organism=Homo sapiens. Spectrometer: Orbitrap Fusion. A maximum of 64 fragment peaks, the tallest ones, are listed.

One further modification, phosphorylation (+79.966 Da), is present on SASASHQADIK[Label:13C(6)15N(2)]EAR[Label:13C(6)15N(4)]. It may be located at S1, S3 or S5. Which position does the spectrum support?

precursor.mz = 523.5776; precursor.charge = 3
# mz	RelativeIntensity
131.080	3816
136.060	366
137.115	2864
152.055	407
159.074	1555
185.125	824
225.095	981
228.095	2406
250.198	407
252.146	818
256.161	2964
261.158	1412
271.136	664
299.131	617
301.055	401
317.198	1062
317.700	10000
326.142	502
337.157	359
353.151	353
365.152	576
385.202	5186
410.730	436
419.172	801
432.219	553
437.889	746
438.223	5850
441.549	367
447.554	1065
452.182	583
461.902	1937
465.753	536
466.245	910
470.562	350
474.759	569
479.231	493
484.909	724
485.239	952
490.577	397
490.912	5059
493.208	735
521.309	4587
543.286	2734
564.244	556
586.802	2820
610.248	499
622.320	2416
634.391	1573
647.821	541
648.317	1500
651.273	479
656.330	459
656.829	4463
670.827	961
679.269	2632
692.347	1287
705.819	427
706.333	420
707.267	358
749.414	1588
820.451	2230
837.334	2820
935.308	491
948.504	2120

The modification must be on S3, not on S1, to fit b2 at 159.074 and y12²⁺ at 705.819. A fit to y10²⁺ at 586.802 and y11²⁺ at 622.320 is obtained with S3 and not with S5. Answer: S3 (SAS[Phospho]ASHQADIK[Label:13C(6)15N(2)]EAR[Label:13C(6)15N(4)]).

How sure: 99%
Peaks accounted for: a2 at 131.080, b2 at 159.074, y1 at 185.125, internal SH at 225.095, b3-H3PO4 at 228.095, internal IK[Label:13C(6)15N(2)] at 250.198, y2 at 256.161, y4²⁺ at 261.158, b4-H3PO4 at 299.131, y5²⁺ at 317.700, b7-H3PO4²⁺ at 326.142, internal HQA at 337.157, internal SHQ at 353.151, y3 at 385.202, y7²⁺ at 410.730, b9-H3PO4²⁺ at 419.172, internal HQAD at 452.182, y8-H2O²⁺ at 465.753, y8-NH3²⁺ at 466.245, y8²⁺ at 474.759, parent-H3PO4³⁺ at 490.912, y4 at 521.309, y9²⁺ at 543.286, y10²⁺ at 586.802, y11²⁺ at 622.320, y5 at 634.391, b7-H3PO4 at 651.273, y12-H3PO4²⁺ at 656.829, y13-H3PO4²⁺ at 692.347, y12²⁺ at 705.819, y6 at 749.414, y7 at 820.451, b9-H3PO4 at 837.334, b9 at 935.308, y8 at 948.504